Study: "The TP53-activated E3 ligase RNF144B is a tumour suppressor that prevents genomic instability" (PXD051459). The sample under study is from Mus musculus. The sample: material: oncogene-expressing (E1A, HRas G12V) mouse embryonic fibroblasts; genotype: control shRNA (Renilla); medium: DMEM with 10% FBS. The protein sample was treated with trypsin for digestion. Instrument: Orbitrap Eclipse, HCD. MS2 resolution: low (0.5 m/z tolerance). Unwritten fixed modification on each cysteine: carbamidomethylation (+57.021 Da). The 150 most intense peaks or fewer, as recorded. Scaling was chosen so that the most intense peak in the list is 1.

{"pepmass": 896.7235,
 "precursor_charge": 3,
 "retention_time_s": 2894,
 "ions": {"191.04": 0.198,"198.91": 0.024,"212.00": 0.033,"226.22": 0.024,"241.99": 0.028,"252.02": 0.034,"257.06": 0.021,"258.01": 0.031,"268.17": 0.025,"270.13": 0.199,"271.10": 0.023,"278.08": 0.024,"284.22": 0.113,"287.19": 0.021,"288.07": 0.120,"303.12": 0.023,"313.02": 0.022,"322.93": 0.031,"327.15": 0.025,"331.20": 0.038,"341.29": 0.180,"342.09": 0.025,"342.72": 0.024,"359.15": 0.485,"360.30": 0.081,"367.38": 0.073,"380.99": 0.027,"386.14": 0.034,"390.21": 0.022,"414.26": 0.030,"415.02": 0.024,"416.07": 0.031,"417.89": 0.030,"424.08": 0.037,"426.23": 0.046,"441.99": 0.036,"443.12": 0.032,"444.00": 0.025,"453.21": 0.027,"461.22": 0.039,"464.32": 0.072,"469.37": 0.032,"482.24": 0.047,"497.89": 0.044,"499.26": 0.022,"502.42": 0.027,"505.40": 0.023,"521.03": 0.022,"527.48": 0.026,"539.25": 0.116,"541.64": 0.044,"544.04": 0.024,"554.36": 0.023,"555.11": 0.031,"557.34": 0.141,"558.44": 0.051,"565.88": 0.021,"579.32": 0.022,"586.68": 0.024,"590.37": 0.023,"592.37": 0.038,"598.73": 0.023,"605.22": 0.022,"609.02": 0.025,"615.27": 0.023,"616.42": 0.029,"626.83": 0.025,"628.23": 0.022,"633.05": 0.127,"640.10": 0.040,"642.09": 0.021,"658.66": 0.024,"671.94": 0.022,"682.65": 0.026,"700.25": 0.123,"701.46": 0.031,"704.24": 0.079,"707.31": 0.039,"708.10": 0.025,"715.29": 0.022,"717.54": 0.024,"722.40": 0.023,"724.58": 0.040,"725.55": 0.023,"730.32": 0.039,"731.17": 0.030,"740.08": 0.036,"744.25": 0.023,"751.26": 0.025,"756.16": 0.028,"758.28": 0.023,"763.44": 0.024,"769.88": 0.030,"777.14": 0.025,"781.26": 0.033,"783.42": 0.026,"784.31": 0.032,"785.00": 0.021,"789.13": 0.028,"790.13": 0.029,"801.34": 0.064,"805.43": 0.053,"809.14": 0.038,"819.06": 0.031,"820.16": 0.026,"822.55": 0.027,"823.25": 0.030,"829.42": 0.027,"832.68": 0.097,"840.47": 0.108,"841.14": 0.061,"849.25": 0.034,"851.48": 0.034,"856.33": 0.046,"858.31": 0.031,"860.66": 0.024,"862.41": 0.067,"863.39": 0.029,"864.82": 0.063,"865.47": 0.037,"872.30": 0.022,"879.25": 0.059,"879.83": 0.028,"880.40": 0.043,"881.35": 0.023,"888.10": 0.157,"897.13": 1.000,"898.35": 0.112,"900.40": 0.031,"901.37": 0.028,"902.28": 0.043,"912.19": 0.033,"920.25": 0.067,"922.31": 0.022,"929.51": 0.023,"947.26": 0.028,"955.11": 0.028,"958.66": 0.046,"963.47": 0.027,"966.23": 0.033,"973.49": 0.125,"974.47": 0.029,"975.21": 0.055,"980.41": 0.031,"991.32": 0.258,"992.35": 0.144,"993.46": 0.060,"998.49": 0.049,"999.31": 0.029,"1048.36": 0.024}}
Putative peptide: ATDAPCCSGAPSTGTAGQTGPGEPTPATA, strong
Mods: only the fixed ones
Mass error: +1.8 ppm
Matched intensity: 26%
Source protein: Alpha-taxilin (Txlna, Q6PAM1)
Ions assigned: 191.04 (y2), 270.13 (b3-H2O), 288.07 (b3), 359.15 (y4 or b4), 539.25 (y6-H2O), 557.34 (y6), 558.44 (y6 M+1), 840.47 (y9 or y19-H2O^2), 902.28 (b9-H2O), 920.25 (b9), 973.49 (b21^2), 991.32 (b10), 992.35 (b10 M+1), 998.49 (y11), 999.31 (y11 M+1)